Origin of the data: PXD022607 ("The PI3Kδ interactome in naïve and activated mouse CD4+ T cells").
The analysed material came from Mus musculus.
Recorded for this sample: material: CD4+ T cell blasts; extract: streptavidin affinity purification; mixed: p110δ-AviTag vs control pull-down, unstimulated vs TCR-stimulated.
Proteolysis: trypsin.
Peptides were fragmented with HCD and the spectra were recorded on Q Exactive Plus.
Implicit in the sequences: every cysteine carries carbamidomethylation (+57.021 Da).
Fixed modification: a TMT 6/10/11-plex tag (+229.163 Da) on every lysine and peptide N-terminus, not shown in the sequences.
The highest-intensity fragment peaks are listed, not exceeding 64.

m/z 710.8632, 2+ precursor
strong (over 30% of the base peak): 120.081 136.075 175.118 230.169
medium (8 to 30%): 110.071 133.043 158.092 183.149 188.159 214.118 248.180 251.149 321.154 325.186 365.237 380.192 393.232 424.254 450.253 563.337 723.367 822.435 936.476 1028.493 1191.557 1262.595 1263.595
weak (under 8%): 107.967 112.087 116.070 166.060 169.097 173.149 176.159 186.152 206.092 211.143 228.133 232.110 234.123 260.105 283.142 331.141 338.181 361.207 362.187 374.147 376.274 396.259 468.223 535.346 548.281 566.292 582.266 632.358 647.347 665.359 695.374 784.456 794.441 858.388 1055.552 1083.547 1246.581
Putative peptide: YGICVNFYR
Posterior probability: 99%
Other candidates: none
Mods: only the fixed ones
Molecular formula: C63[13C]4H98N15[15N]O16S
Cleavages seen: 8 of 8
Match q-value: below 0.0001
Protein match: MAP kinase-activating death domain protein (Madd, Q80U28)
Residues: 90-98
Species: Mus musculus
Measured neutral mass: 1419.712 Da
Peak assignments: imm(R-NH3) at 112.09, imm(F) at 120.08, imm(C(cam)) at 133.04, imm(Y) at 136.08, y1-NH3 at 158.09, y1 at 175.12, int. VN at 214.12, cleaved tag at 230.17, int. CV-CO at 232.11, int. CV at 260.11, y2-NH3 at 321.15, int. GIC at 331.14, y2 at 338.18, a1 at 365.24, int. CVN at 374.15, b1 at 393.23, b2 at 450.25, y3-NH3 at 468.22, a3 at 535.35, b3 at 563.34, y4-NH3 at 582.27, a4 at 695.37, b4 at 723.37, a5 at 794.44, b5 at 822.44, y6 at 858.39, b6 at 936.48, y8 at 1028.49, a7 at 1055.55, b7 at 1083.55